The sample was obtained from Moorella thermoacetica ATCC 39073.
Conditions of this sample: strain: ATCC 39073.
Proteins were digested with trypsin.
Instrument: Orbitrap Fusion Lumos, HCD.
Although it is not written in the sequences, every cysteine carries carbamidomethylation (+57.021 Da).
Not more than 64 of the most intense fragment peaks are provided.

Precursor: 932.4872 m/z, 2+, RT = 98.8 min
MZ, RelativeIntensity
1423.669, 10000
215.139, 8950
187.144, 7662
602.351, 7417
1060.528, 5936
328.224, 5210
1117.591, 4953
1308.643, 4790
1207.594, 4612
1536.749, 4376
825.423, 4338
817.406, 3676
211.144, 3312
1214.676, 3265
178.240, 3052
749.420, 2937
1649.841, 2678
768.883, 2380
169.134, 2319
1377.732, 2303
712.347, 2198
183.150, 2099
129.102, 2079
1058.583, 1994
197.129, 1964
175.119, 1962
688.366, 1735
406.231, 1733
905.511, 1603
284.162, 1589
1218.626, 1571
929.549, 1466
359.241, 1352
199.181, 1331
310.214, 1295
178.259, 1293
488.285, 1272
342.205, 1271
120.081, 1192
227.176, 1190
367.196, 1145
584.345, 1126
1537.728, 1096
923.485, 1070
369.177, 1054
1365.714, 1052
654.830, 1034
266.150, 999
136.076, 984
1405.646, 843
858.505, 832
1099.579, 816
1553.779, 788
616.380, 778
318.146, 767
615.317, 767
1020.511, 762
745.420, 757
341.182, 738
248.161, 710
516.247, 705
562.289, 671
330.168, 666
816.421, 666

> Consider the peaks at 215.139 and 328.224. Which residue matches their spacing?
Spacing 113.085 -> leucine or isoleucine (L/I), residue mass 113.084.

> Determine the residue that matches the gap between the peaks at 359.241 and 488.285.
The spacing of 129.044 matches glutamate (E), whose residue mass is 129.043.

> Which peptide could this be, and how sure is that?
#1 TILIDTFKDEAEEALR - 99%

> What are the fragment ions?
175.119 y1; 359.241 y3; 488.285 y4; 688.366 y6; 817.406 y7; 1060.528 y9; 1207.594 y10; 1308.643 y11; 654.830 y11 2+; 1423.669 y12; 712.347 y12 2+; 1536.749 y13; 768.883 y13 2+; 1649.841 y14; 825.423 y14 2+; 215.139 b2; 328.224 b3; 1405.646 y12-H2O; 816.421 y14-H2O 2+; 197.129 b2-H2O; 310.214 b3-H2O; 187.144 a2; 923.485 prec-H2O 2+; 199.181 int. IL-CO; 227.176 int. IL; 330.168 int. IDT; 342.205 int. LID; 120.081 Imm-F

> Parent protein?
nicotinate phosphoribosyltransferase (Moth_1836, Q2RHF3), residues 219 to 234; number of other genes with the same peptide: 1.

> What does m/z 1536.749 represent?
m/z: 1536.749 | Ion: y13 | Description: the last 13 residues (IDTFKDEAEEALR), charge 1+